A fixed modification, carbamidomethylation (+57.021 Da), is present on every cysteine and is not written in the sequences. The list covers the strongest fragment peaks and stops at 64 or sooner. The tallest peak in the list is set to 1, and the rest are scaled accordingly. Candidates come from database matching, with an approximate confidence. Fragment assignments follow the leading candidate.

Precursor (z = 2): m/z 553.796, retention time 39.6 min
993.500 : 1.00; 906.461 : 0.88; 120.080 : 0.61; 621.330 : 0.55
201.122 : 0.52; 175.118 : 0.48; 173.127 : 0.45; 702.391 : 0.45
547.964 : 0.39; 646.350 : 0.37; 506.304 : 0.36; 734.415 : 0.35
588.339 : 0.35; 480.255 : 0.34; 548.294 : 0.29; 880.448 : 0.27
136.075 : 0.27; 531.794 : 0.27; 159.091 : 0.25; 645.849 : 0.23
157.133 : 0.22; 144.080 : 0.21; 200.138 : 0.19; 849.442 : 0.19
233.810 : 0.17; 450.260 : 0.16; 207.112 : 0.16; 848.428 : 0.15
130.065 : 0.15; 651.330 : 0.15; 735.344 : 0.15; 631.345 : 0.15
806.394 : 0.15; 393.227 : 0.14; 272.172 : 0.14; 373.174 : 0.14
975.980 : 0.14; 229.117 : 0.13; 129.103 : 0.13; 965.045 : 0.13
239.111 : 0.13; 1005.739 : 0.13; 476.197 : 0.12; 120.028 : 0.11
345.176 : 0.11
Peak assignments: 120.080 -> imm F; 173.127 -> a2; 175.118 -> y1; 201.122 -> b2; 229.117 -> int. DI; 345.176 -> a4; 373.174 -> b4; 393.227 -> y3; 506.304 -> y4; 621.330 -> y5; 734.415 -> y6; 849.442 -> y7; 906.461 -> y8; 993.500 -> y9
Best hit: LSGDIDLFAR (confidence 99%)
Calculated monoisotopic mass: 1105.5768 Da
Backbone bonds with an ion: 8 of 9
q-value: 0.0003
Neutral mass: 1105.577 Da

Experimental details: Digestion enzyme: trypsin. Fragmentation by HCD; spectra measured on Orbitrap Exploris 480.